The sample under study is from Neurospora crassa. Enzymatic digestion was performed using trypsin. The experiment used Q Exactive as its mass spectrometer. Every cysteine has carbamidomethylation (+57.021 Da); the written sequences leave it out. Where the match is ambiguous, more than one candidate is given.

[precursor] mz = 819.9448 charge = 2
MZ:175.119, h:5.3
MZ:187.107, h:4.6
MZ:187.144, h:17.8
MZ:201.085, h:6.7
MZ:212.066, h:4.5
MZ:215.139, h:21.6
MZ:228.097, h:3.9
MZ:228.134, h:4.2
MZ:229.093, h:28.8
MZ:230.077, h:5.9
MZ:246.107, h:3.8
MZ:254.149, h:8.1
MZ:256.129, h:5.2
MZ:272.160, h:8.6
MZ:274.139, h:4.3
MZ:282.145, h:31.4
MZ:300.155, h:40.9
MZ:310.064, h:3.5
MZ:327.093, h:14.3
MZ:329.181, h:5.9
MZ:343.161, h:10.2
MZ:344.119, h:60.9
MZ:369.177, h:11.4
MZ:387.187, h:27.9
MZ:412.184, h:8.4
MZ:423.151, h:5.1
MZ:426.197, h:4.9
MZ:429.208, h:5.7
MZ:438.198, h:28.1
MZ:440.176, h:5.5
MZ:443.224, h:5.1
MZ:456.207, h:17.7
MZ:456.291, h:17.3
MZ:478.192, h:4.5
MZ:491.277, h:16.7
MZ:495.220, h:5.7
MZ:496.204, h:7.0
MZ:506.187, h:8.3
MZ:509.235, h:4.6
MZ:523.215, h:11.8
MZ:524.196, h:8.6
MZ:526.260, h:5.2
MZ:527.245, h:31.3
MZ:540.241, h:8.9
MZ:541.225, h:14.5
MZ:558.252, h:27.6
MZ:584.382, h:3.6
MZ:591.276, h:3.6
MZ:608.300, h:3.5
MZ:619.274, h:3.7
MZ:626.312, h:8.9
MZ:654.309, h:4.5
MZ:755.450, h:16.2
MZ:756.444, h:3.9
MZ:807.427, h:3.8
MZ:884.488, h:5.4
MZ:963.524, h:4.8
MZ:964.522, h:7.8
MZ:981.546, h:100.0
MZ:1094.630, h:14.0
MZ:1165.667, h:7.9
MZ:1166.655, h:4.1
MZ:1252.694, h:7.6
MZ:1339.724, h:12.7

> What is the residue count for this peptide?
Its length is 16 residues.

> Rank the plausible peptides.
(+42.01)-ASVSSALPEGNKPALR (confidence 99%)

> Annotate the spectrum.
- y9, 981.546
- b3, 300.155
- b3-18, 282.145
- b6-18, 527.245
- b4, 387.187
- b5-18, 456.207
- y4, 456.291
- y9(2+), 491.277
- y7, 755.450
- y10, 1094.630
- y13, 1339.724
- b4-18, 369.177
- a3, 272.160
- y11, 1165.667
- y9-17, 964.522
- y12, 1252.694
- b2, 201.085
- EGNK internal, 429.208
- y8, 884.488
- y1, 175.119
- SVS-18 internal, 256.129
- PEGNK internal, 526.260
- y9-18, 963.524
- SV internal, 187.107
- SVS internal, 274.139
- SSA-18 internal, 228.097
- SSA internal, 246.107
- y5, 584.382